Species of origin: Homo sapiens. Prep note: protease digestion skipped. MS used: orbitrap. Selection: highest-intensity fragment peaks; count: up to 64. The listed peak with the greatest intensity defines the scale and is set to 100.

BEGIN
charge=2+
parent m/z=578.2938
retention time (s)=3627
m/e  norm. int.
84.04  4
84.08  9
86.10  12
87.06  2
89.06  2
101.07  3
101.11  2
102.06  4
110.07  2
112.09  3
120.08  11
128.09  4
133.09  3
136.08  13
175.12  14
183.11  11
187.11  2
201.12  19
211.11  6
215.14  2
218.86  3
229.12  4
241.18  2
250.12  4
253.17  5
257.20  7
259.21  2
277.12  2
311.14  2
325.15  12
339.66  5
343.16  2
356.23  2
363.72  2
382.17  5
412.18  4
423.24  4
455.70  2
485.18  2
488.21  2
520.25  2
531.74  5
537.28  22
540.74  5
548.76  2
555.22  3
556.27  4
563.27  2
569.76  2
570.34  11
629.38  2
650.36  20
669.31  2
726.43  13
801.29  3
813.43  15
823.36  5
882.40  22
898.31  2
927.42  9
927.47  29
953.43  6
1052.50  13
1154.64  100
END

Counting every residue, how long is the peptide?
9 amino acid residues.

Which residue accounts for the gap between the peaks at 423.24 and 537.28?
Difference 114.04, in line with asparagine (N) (residue mass 114.04).

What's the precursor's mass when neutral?
Evaluating 2 × (m/z − 1.00728) gives 1154.573 Da.

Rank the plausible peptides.
EVNYINTFR (near certain)

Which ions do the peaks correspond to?
- imm(E-H2O), 84.04
- imm(L/I), 86.10
- imm(N), 87.06
- a1, 102.06
- imm(R-NH3), 112.09
- imm(F), 120.08
- imm(Y), 136.08
- y1, 175.12
- a2, 201.12
- b2-H2O, 211.11
- b2, 229.12
- b3-H2O, 325.15
- b3, 343.16
- y3, 423.24
- b4-H2O, 488.21
- y4-NH3, 520.25
- y4, 537.28
- y5, 650.36
- y6, 813.43
- y7, 927.47

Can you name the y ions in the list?
y1, y3, y4, y5, y6 and y7.

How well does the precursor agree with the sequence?
The calculated m/z equals 578.2933; accordingly, the error equals +0.9 ppm.

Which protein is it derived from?
G1/S-specific cyclin-E2 (CCNE2, O96020), residues 369 to 377.